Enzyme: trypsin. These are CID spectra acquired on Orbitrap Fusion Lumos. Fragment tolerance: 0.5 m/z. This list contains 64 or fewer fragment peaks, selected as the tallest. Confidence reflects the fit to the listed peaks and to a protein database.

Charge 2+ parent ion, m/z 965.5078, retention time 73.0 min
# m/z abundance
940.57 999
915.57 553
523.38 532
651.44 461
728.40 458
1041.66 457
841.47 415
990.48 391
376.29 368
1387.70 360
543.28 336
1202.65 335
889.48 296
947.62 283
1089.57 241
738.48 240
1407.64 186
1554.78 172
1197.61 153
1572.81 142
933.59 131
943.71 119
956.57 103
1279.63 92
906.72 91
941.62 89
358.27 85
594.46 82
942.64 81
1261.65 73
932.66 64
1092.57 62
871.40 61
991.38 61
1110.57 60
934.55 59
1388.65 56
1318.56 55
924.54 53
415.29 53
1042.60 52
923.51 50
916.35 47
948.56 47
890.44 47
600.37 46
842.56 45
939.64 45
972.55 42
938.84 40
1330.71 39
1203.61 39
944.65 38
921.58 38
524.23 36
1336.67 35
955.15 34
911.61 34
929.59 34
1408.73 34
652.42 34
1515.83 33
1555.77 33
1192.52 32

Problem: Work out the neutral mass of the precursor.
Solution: 1929.001 Da, the result of (m/z minus 1.00728) times 2.

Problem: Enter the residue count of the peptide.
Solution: 14 residues long.

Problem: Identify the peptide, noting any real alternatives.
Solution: [TMT6plex]-QGQGQLVTC[Trioxidation]SGAFK[TMT6plex] [90%]

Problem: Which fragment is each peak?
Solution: 376.29 -> y_1, 523.38 -> y_2, 594.46 -> y_3, 651.44 -> y_4, 738.48 -> y_5, 889.48 -> y_6, 990.48 -> y_7, 1089.57 -> y_8, 1202.65 -> y_9, 1330.71 -> y_10, 1387.70 -> y_11, 1515.83 -> y_12, 1572.81 -> y_13, 358.27 -> b_1, 415.29 -> b_2, 543.28 -> b_3, 600.37 -> b_4, 728.40 -> b_5, 841.47 -> b_6, 940.57 -> b_7, 1041.66 -> b_8, 1192.52 -> b_9, 1279.63 -> b_10, 1336.67 -> b_11, 1407.64 -> b_12, 1554.78 -> b_13, 871.40 -> y_6-H2O, 972.55 -> y_7-H2O, 923.51 -> b_7-NH3, 1261.65 -> b_10-H2O, 1318.56 -> b_11-H2O, 956.57 -> precursor-H2O++, 524.23 -> y_2 13C, 652.42 -> y_4 13C, 842.56 -> b_6 13C, 890.44 -> y_6 13C, 941.62 -> b_7 13C, 991.38 -> y_7 13C, 1042.60 -> b_8 13C, 1203.61 -> y_9 13C, 1388.65 -> y_11 13C, 1408.73 -> b_12 13C

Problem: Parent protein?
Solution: DNA damage-binding protein 1 (DDB1, Q16531), residues 370 to 383.

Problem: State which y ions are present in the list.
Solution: y1, y2, y3, y4, y5, y6, y7, y8, y9, y10, y11, y12 and y13.

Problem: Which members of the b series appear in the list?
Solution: b1, b2, b3, b4, b5, b6, b7, b8, b9, b10, b11, b12 and b13.